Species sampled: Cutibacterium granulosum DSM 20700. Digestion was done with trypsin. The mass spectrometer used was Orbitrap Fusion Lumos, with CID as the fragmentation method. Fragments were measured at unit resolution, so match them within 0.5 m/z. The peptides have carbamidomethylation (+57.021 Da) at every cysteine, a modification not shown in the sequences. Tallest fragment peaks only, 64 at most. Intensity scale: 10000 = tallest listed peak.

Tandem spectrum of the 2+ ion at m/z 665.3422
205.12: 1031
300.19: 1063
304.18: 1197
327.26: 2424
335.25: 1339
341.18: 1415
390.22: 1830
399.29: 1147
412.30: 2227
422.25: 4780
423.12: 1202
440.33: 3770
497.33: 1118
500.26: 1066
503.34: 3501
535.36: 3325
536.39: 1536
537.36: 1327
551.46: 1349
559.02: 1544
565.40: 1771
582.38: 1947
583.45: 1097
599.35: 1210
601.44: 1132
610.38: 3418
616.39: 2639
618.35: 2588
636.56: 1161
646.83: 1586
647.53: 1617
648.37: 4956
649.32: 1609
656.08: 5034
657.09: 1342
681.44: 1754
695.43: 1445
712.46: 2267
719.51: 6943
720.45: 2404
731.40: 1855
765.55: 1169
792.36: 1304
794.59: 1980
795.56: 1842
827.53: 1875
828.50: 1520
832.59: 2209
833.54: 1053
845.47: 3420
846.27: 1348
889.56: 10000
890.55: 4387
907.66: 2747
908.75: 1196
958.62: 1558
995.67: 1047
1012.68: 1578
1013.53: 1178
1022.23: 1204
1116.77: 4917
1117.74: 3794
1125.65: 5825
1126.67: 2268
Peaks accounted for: 205.12: y1+ +W, 503.34: y4+ +GQL, 618.35: y5+ +D, 731.40: y6+ +L, 845.47: y7+ +N, 958.62: y8+ +L, 599.35: b6+, 712.46: b7+ +L, 827.53: b8+ +D, 1012.68: b10+ +GQ, 1125.65: b11+ +L, 300.19: y2-H2O+, 582.38: b6-NH3+, 695.43: b7-NH3+, 656.08: prec-H2O++, 846.27: y7+ isotope, 1013.53: b10+ isotope, 1126.67: b11+ isotope
Peptide call: NGTVLNLDGQLW, 0.99
Mods: none
Chemical formula: C59H92N16O19
Error: -2.0 ppm
Share of listed intensity explained: 28%
Bond coverage: 7 of 11
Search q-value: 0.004
Protein's organism: Cutibacterium granulosum
Precursor neutral mass: 1328.670 Da
Order not fixed by the main ion series: N1-V4, G9-Q10